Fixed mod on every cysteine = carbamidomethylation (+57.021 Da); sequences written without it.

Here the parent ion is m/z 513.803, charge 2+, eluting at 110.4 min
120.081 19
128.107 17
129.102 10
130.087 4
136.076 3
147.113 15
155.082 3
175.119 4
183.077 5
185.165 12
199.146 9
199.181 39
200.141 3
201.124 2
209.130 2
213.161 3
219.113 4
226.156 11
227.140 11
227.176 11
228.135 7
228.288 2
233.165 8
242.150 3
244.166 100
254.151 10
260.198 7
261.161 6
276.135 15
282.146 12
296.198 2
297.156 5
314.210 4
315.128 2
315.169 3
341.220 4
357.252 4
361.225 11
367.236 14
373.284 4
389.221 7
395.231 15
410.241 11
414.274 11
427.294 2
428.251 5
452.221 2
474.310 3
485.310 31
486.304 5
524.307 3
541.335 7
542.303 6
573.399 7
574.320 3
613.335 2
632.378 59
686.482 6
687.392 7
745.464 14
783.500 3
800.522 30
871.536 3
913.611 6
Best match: [Gln->pyro-Glu]-QAVIFAGLPK, 0.99
Mods: cyclisation to pyroglutamate on the N-terminus; Molecular formula: C50H79N11O12; Explained intensity: 63%; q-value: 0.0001; Neutral mass: 1025.591 Da
Fragment annotation:
m/z 120.08: imm(F)
m/z 129.10: y1-18
m/z 130.09: y1-17
m/z 147.11: y1
m/z 155.08: a2
m/z 183.08: b2
m/z 185.17: internal-VI-28
m/z 213.16: internal-VI
m/z 219.11: internal-FA
m/z 226.16: y2-18
m/z 227.14: y2-17
m/z 233.17: internal-IF-28
m/z 242.15: internal-AGL
m/z 244.17: y2
m/z 254.15: a3
m/z 261.16: internal-IF
m/z 276.14: internal-FAG
m/z 282.15: b3
m/z 357.25: y3
m/z 367.24: a4
m/z 389.22: internal-IFAG
m/z 395.23: b4
m/z 414.27: y4
m/z 485.31: y5
m/z 542.30: b5
m/z 613.34: b6
m/z 632.38: y6
m/z 745.46: y7
Probably co-isolated: LLNLSLILK, 2+, precursor 513.85. Ions: b2 227.18, y2 260.20, b3 341.22, y3 373.28, b5 541.34, y5 573.40, y6 686.48, y7 800.52, y8 913.61

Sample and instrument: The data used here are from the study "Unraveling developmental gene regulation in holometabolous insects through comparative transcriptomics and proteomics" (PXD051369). Organism(s): Bombyx mori. Sample details: material: whole animal; time: pupa, day 3 post-pupation; stage: pupa. Digestion was done with trypsin. Instrument: Orbitrap Exploris 480 (fragmentation by HCD).